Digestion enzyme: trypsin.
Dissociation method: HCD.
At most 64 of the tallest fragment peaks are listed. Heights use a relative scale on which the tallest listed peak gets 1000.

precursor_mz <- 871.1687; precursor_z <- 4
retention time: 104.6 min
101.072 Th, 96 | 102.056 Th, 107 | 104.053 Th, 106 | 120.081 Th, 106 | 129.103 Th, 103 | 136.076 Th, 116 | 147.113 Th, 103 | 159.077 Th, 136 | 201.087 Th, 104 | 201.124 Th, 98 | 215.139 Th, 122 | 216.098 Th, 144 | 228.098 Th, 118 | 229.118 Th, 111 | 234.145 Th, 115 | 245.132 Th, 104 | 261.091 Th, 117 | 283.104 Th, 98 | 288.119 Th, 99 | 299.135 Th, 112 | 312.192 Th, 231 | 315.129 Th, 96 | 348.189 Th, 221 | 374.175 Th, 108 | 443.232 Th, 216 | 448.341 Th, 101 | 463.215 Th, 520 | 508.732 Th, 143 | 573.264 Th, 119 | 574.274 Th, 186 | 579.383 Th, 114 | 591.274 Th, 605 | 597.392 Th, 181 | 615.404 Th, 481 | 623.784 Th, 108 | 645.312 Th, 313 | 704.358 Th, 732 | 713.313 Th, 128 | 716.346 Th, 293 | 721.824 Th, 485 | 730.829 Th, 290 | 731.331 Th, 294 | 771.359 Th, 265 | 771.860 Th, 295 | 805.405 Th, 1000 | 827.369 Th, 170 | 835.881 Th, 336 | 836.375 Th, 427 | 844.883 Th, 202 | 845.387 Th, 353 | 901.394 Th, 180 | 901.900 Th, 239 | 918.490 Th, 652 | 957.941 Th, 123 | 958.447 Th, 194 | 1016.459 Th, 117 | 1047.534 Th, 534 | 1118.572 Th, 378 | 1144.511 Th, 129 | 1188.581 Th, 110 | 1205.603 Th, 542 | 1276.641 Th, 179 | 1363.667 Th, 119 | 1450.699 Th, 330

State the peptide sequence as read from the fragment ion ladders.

The precursor ion at m/z 871.1687 carries charge 4+, so its neutral mass is 3480.646 Da.

y series, reading in from the C-terminus, initial value water plus a proton (19.018):
y1 147.113: +128.095 = K
y2 234.145: +87.032 = S
y3 348.189: +114.044 = N
y4 463.215: +115.026 = D
y5 591.274: +128.059 = Q
y6 704.358: +113.084 = L/I
y7 805.405: +101.047 = T
y8 918.490: +113.085 = L/I
y9 1047.534: +129.044 = E
y10 1118.572: +71.038 = A
y11 1205.603: +87.031 = S
y12 1276.641: +71.038 = A
y13 1363.667: +87.026 = S
y14 1450.699: +87.032 = S
Taking the last y ion from MH+ leaves 2030.95 = a stretch that the mass alone does not identify

b ions, from the N-terminus, starting at a proton (1.007):
b 312.192: +311.185 = a stretch that the mass alone does not identify
b 443.232: +131.040 = M
b 574.274: +131.042 = M
b 645.312: +71.038 = A
b 716.346: +71.034 = A
b 845.387: +129.041 = E
b 1016.459: +171.072 = a gap that could be G + N
b 1144.511: +128.052 = Q

The complement of y 1450.699 lies 887.45 from b 1144.511: a stretch that the mass alone does not identify

These singly charged ions give only part of the sequence: [gap 311.185]MMAAE[gap 171.072]Q[gap 887.45]SSASAELTLQDNSK. L is written for L/I.

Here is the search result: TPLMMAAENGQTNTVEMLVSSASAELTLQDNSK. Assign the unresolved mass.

- TPL: calculated 311.185, observed 311.185
- NG: calculated 171.064, observed 171.072
- TNTVEMLV: calculated 887.442, observed 887.45
Calculated mass 3480.642 Da; observed 3480.646 Da.

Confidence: secure, 99%
What each peak is: y_7 at 805.41, y_6 at 704.36, y_8 at 918.49, y_5 at 591.27, y_11 at 1205.60, y_9 at 1047.53, y_4 at 463.22, y_10 at 1118.57, b_8 at 845.39, y_14 at 1450.70, b_6 at 645.31, b_7 at 716.35, b_3 at 312.19, y_3 at 348.19, b_4 at 443.23, b_5 at 574.27, y_12 at 1276.64, internal TN at 216.10, internal SA at 159.08, b_11 at 1144.51, internal LT at 215.14, y_5-H2O at 573.26, y_13 at 1363.67, b_10 at 1016.46, internal EM at 261.09, y_2 at 234.15, internal VE at 229.12, y_11-NH3 at 1188.58, internal EML at 374.18, immonium E at 102.06, immonium M at 104.05, internal AE at 201.09, internal LM at 245.13, y_1-H2O at 129.10, y_1 at 147.11, internal SAE at 288.12, internal TV at 201.12, immonium Q at 101.07, internal AEN at 315.13